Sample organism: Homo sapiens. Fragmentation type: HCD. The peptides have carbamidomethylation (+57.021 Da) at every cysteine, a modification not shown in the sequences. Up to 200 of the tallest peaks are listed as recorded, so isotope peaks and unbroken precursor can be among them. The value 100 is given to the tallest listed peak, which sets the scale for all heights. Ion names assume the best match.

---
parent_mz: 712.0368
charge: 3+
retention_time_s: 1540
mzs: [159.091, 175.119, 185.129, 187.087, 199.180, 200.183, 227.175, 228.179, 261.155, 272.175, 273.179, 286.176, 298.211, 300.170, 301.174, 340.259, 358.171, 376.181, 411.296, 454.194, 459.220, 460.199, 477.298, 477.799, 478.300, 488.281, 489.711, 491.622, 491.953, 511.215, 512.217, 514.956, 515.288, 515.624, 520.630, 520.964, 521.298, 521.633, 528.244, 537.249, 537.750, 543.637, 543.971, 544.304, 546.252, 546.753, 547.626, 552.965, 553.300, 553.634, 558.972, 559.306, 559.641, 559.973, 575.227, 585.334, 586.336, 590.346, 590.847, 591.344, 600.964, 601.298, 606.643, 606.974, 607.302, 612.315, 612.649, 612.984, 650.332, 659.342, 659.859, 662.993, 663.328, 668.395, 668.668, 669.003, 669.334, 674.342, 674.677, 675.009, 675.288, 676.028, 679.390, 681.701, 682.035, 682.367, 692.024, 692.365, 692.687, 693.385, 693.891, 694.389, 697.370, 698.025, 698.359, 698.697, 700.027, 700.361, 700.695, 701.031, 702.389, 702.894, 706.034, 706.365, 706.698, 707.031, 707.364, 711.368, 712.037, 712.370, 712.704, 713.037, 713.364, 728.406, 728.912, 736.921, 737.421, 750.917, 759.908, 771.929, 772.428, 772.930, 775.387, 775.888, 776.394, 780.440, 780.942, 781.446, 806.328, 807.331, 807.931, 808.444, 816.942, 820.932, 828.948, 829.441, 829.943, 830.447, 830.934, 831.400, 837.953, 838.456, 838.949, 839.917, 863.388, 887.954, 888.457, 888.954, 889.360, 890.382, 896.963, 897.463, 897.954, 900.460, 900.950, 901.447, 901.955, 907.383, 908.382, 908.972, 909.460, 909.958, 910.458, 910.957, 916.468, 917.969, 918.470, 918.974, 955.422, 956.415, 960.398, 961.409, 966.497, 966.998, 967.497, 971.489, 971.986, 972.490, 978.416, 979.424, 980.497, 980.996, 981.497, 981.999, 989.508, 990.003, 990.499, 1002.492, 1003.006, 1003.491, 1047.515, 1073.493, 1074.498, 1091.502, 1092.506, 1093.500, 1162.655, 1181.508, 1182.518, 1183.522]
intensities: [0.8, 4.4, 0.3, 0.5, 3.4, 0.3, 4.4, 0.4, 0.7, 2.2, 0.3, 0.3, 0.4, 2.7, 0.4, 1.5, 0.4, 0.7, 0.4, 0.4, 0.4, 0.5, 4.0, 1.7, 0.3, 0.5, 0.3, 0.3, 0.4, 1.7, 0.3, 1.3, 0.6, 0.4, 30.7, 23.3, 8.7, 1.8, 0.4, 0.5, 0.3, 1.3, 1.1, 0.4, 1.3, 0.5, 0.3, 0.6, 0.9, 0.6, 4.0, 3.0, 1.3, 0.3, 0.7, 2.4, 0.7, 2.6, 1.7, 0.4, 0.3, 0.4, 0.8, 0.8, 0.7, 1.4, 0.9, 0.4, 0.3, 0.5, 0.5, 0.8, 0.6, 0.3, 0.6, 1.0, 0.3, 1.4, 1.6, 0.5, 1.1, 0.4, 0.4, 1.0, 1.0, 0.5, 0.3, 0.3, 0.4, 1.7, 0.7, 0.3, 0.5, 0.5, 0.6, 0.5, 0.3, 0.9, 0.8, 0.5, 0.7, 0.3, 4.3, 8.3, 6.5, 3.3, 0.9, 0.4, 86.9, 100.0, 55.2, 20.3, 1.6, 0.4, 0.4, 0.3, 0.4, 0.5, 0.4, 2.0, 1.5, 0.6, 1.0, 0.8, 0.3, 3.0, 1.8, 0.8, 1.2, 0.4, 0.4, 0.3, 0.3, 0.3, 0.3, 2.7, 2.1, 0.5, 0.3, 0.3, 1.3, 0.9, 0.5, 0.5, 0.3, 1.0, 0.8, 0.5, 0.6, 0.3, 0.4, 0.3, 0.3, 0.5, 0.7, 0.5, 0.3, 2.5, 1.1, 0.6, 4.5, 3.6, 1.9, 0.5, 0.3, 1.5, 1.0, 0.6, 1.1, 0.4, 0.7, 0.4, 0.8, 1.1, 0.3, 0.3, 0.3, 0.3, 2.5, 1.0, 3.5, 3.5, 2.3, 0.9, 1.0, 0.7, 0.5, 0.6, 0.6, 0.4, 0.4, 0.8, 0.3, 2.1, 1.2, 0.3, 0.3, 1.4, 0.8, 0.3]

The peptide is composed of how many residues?
The peptide is 17 residues long.

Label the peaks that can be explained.
175.119 [y1] | 488.281 [y4] | 585.334 [y5] | 477.298 [y8²⁺] | 590.346 [y10²⁺] | 668.395 [y11²⁺] | 736.921 [y12²⁺] | 780.440 [y13²⁺] | 837.953 [y14²⁺] | 558.972 [y14³⁺] | 917.969 [y15²⁺] | 612.315 [y15³⁺] | 674.342 [y16³⁺] | 300.170 [b2] | 460.199 [b3] | 575.227 [b4] | 955.422 [b7] | 1181.508 [b9] | 775.387 [b12²⁺] | 980.497 [b16²⁺] | 1162.655 [y10-NH3] | 728.406 [y12-NH3²⁺] | 771.929 [y13-NH3²⁺] | 828.948 [y14-H2O²⁺] | 829.441 [y14-NH3²⁺] | 908.972 [y15-H2O²⁺] | 909.460 [y15-NH3²⁺] | 1002.492 [y16-NH3²⁺] | 971.489 [b16-H2O²⁺] | 272.175 [a2] | 706.034 [precursor-H2O³⁺] | 706.365 [precursor-NH3³⁺] | 712.037 [precursor³⁺] | 159.091 [immonium W] | 273.179 [a2 13C] | 301.174 [b2 13C] | 477.799 [y8²⁺ 13C] | 478.300 [y8²⁺ 13C2] | 559.306 [y14³⁺ 13C] | 559.641 [y14³⁺ 13C2] | 559.973 [y14³⁺ 13C3] | 586.336 [y5 13C] | 590.847 [y10²⁺ 13C] | 591.344 [y10²⁺ 13C2] | 612.649 [y15³⁺ 13C] | 612.984 [y15³⁺ 13C2] | 674.677 [y16³⁺ 13C] | 675.009 [y16³⁺ 13C2] | 706.698 [precursor-NH3³⁺ 13C] | 707.031 [precursor-NH3³⁺ 13C2] | 707.364 [precursor-NH3³⁺ 13C3] | 712.370 [precursor³⁺ 13C] | 712.704 [precursor³⁺ 13C2] | 713.037 [precursor³⁺ 13C3] | 728.912 [y12-NH3²⁺ 13C] | 737.421 [y12²⁺ 13C] | 772.428 [y13-NH3²⁺ 13C] | 772.930 [y13-NH3²⁺ 13C2] | 775.888 [b12²⁺ 13C] | 776.394 [b12²⁺ 13C2] | 780.942 [y13²⁺ 13C] | 781.446 [y13²⁺ 13C2] | 829.943 [y14-NH3²⁺ 13C] | 830.447 [y14-NH3²⁺ 13C2] | 838.456 [y14²⁺ 13C] | 909.958 [y15-NH3²⁺ 13C] | 910.458 [y15-NH3²⁺ 13C2] | 910.957 [y15-NH3²⁺ 13C3] | 918.470 [y15²⁺ 13C] | 918.974 [y15²⁺ 13C2] | 971.986 [b16-H2O²⁺ 13C] | 972.490 [b16-H2O²⁺ 13C2] | 980.996 [b16²⁺ 13C] | 981.497 [b16²⁺ 13C2] | 981.999 [b16²⁺ 13C3] | 1182.518 [b9 13C] | 1183.522 [b9 13C2]

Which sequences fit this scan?
LWCN[+0.9840]SHRPELVRPALER
Estimated probability: 0.99